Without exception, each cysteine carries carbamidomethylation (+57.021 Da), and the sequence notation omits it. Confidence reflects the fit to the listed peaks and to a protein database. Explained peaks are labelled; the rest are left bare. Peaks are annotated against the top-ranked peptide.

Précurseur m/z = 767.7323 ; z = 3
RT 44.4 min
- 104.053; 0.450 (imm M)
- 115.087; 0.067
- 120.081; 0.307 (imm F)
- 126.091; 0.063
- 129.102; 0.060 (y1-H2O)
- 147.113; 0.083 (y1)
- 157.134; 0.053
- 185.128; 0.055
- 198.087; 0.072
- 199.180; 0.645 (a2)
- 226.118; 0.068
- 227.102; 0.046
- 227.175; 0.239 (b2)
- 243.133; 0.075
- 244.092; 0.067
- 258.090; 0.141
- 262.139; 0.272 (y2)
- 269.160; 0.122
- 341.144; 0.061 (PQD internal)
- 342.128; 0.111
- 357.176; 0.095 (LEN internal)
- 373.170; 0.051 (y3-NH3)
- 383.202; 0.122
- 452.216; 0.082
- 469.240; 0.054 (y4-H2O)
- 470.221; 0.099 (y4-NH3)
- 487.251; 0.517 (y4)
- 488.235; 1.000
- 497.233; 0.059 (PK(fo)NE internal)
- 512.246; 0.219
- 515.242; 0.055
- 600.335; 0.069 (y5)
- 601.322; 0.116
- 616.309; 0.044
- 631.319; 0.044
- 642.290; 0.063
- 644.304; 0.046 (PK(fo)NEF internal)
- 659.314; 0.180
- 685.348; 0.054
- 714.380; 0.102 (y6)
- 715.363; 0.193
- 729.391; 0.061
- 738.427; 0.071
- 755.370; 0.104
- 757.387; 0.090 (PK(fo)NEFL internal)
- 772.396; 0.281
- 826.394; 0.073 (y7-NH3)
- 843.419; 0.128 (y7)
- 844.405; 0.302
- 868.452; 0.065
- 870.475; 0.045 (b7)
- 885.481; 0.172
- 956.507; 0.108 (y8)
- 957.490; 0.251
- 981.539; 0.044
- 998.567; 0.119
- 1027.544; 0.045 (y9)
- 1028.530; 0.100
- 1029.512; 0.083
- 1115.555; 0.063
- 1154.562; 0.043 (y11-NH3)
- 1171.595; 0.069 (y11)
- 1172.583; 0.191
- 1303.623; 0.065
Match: LIPK(fo)NEFLM(ox)GSALENLPQDK
How sure: 90%
PTMs: formylation on K4 and oxidation on M9
Chemical formula: C102H165N25O33S
Theoretical neutral mass: 2300.1722 Da
Precursor mass error: +1.2 ppm
Intensity explained: 43%
Backbone bonds with an ion: 11 of 19
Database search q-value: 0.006
Protein's organism: Streptomyces coelicolor
Residues whose order the peaks leave open: P3-F7, L8-M9, G10-S11, P17-Q18

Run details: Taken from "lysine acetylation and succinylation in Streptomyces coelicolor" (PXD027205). The sample derives from Streptomyces coelicolor. Experimental condition: strain: M145; material: mycelium cells; medium: TSB with 50 mM glucose; time: log phase, 2 days. Protease used: trypsin. Which instrument and fragmentation? Q Exactive HF-X and HCD.